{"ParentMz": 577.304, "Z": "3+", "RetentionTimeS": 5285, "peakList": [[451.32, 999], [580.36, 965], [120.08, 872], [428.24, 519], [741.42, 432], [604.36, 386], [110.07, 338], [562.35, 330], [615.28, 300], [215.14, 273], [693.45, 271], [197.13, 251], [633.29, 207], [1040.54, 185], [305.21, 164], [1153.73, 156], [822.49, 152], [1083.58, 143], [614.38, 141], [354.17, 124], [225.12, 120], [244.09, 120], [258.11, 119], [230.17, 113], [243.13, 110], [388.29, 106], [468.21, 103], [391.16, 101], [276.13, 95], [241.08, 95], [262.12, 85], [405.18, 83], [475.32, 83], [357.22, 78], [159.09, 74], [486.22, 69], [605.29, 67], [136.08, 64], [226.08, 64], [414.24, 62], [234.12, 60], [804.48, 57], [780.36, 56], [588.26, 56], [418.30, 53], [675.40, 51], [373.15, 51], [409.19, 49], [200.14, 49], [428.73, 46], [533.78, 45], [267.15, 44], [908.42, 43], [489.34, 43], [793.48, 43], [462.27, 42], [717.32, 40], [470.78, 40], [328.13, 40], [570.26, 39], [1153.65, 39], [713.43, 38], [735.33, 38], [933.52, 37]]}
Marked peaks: 451.32 = y1 +K[+304.2071], 580.36 = y2 +E, 693.45 = y3 +L, 822.49 = y4 +E, 243.13 = b2 +EL, 486.22 = b4 +EN, 633.29 = b5 +F, 780.36 = b6 +F, 908.42 = b7 +Q, 562.35 = y2-H2O, 804.48 = y4-H2O, 933.52 = y5-NH3, 225.12 = b2-H2O, 354.17 = b3-H2O, 468.21 = b4-H2O, 615.28 = b5-H2O, 215.14 = a2, 605.29 = a5, 226.08 = internal-EN-H2O, 234.12 = internal-NF-CO, 244.09 = internal-EN, 258.11 = internal-QE, 262.12 = internal-NF, 276.13 = internal-FQ, 373.15 = internal-ENF-H2O, 391.16 = internal-ENF, 405.18 = internal-FQE, 409.19 = internal-NFF, 120.08 = F immonium, 305.21 = tag ion
Sequence: ELENFFQELEK[+304.2071] (99%)
Mods: a TMTpro tag on K11; Molecular formula: C73[13C]7H121N15[15N]2O25; Monoisotopic mass: 1728.8895 Da; Backbone bonds with an ion: 8 of 10; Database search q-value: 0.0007; Protein: Calretinin (Calb2, P47728); Position in protein: 40-50; Protein's organism: Rattus norvegicus; Observed mass: 1728.890 Da; Order taken from the database: E1-L2, E3-N4

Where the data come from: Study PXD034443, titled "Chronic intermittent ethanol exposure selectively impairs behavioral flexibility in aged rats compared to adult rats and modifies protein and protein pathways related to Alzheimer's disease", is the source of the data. Source species: Rattus norvegicus. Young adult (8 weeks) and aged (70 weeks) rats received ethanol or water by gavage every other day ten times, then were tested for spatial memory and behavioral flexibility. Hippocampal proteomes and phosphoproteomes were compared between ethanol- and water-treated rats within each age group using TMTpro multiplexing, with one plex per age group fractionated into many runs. The digestion used trypsin. Acquisition instrument: Q Exactive HF.